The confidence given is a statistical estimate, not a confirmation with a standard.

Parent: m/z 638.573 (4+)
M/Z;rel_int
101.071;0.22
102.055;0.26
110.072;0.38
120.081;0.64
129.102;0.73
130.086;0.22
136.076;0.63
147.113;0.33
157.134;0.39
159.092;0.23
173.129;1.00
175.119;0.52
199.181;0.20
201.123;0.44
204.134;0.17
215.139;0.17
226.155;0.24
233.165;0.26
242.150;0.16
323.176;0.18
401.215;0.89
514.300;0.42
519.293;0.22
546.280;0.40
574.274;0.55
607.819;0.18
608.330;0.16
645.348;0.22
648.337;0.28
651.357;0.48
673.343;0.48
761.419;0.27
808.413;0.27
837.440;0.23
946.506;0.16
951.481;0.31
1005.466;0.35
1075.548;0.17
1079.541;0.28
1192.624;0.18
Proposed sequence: ALDHHVISDEEIIQNWHLPER
Chance of being right: 0.99
Also possible: none in contention
Monoisotopic mass: 2550.2615 Da
Backbone bonds with an ion: 10 of 20
Organism: Homo sapiens
Order not shown by the fragments: A1-H5, I7-I12, P19-E20
Ion assignments: y3 (401.22) | b5 (574.27) | y1 (175.12) | y5 (651.36) | b6 (673.34) | y4 (514.30) | a5 (546.28) | a2 (157.13) | immonium H (110.07) | y7 (951.48) | y8 (1079.54) | immonium E (102.06) | y6 (837.44) | immonium W (159.09) | immonium Q (101.07) | a6 (645.35) | y9 (1192.62)

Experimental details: Sample from Homo sapiens. Experimental condition: material: ejaculated spermatozoa. Digested with trypsin. Method used for fragmentation: HCD.